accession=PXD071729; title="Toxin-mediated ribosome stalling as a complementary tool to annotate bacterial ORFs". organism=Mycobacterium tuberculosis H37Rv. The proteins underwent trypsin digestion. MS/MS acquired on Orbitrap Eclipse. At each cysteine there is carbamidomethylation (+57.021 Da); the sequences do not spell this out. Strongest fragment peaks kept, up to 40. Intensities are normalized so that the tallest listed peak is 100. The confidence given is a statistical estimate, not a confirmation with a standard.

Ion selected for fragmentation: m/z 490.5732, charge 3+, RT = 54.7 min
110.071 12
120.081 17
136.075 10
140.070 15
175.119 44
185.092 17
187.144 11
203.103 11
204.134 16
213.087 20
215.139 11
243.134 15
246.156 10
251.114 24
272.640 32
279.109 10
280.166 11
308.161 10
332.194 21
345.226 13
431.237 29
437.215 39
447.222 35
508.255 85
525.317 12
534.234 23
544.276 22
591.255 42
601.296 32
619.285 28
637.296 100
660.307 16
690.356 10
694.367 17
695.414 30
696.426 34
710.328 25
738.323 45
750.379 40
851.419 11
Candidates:
1. EGEVHGFLGPN[+0.9840]GAGK	good, 85%
2. other	speculative, 15%
Modifications: deamidation on N11 | Calculated mass: 1468.6947 Da | Explained intensity: 30% | From protein: Multidrug efflux system ATP-binding protein Rv1218c (Rv1218c, O86311) | Location: 34-48
Annotated peaks: 204.134: y2 +GK, 332.194: y4 +GA, 447.222: y5 +N[+0.9840], 544.276: y6 +P, 272.640: y6^2, 601.296: y7 +G, 534.234: b5-H2O, 591.255: b6-H2O, 738.323: b7-H2O, 110.071: imm(H), 120.081: imm(F)